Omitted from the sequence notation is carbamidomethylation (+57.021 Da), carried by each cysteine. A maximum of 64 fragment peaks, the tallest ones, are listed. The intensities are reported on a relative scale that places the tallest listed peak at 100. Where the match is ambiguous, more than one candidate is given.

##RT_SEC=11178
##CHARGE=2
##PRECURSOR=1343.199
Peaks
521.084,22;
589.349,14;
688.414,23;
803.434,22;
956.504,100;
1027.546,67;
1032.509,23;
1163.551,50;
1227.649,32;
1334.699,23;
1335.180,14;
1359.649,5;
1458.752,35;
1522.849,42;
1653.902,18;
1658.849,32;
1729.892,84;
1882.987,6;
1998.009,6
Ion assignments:
y8	956.504
y9 +A	1027.546
y11 +TV	1227.649
y14 +PVV	1522.849
y15 +M	1653.902
y17 +ND	1882.987
y18 +D	1998.009
b6	589.349
b7 +V	688.414
b8 +D	803.434
b10 +ND	1032.509
b11 +M	1163.551
b13 +PV	1359.649
b14 +V	1458.752
b16 +TV	1658.849
b17 +A	1729.892
parent-NH3++	1334.699
Peptide candidates:
1) HGPLALVDNDMPVVTVAPNNELLEK (highly likely, 90%)
Backbone bonds with an ion: 9 of 24
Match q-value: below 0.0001
Protein match: Glutamine--fructose-6-phosphate aminotransferase [isomerizing] (glmS, Q88BX8)
Organism: Pseudomonas putida
Observed mass: 2684.383 Da
Residues the ladder does not order: H1-L6, N9-D10, P12-V13, T15-V16, P18-K25

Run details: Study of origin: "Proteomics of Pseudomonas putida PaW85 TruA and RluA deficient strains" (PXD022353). Origin (species): Pseudomonas putida KT2440. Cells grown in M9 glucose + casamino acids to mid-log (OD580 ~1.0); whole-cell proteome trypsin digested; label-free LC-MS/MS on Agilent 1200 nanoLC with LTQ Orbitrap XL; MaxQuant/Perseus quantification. Recorded for this sample: strain: PaW85 (KT2440 isogenic); material: whole cells; genotype: rluA deletion; medium: M9 glucose + casamino acids; time: mid-log phase. The protease used was trypsin. Which instrument? LTQ Orbitrap XL.